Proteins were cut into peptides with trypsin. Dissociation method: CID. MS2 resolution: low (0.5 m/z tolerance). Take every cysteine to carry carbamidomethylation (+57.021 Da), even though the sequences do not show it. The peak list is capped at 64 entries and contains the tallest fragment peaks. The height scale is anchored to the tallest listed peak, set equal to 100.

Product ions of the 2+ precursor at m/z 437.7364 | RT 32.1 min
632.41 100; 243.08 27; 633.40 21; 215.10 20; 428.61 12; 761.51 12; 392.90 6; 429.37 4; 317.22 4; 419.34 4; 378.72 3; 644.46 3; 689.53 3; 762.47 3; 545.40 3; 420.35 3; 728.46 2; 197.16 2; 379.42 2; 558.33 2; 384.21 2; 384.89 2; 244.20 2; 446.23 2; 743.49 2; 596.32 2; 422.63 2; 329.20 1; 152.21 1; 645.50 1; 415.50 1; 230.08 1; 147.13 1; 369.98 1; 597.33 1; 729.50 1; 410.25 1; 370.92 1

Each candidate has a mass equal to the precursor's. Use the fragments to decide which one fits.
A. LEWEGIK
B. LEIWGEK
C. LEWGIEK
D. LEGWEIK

Candidate A, LEWEGIK. b and y ions matched in the spectrum: 9 for A, 5 for B, 7 for C and 5 for D.

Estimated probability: 0.99
Fragment ions: {"215.10": "a(2)", "243.08": "b(2)", "317.22": "y(3)", "428.61": "precursor-H2O++", "558.33": "b(4)", "632.41": "y(5)", "633.40": "y(5) isotope", "728.46": "b(6)", "729.50": "b(6) isotope", "761.51": "y(6)", "762.47": "y(6) isotope"}